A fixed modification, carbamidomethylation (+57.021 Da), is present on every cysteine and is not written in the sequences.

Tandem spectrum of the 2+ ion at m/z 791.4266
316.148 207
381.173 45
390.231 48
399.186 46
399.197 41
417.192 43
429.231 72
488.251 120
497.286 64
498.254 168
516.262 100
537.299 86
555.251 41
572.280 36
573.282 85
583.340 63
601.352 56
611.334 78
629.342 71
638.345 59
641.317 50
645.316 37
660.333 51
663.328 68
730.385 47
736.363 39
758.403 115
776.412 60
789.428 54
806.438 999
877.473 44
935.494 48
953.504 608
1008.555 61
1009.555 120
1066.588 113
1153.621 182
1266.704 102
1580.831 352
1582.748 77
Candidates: {"TDVLSLFPATFATAK": "confident"}
Formula: C74H116N16O22 | Precursor mass error: -4.0 ppm | Bonds covered: 8 of 14 | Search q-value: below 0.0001 | Order not shown by the fragments: T1-V3, P8-A9, A12-K15
Assignments:
316.148 207 b3
381.173 45 ?
390.231 48 y4
399.186 46 ?
399.197 41 ?
417.192 43 ?
429.231 72 b4
488.251 120 internal PATFA
497.286 64 ?
498.254 168 b5-H2O
516.262 100 b5
537.299 86 y5
555.251 41 ?
572.280 36 ?
573.282 85 ?
583.340 63 ?
601.352 56 a6
611.334 78 b6-H2O
629.342 71 b6
638.345 59 y6
641.317 50 ?
645.316 37 ?
660.333 51 ?
663.328 68 ?
730.385 47 ?
736.363 39 ?
758.403 115 b7-H2O
776.412 60 b7
789.428 54 ?
806.438 999 y8
877.473 44 ?
935.494 48 y9-H2O
953.504 608 y9
1008.555 61 ?
1009.555 120 ?
1066.588 113 y10
1153.621 182 y11
1266.704 102 y12
1580.831 352 ?
1582.748 77 ?

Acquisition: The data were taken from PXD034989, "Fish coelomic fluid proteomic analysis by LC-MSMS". The digesting enzyme was trypsin. Instrument used: timsTOF Pro.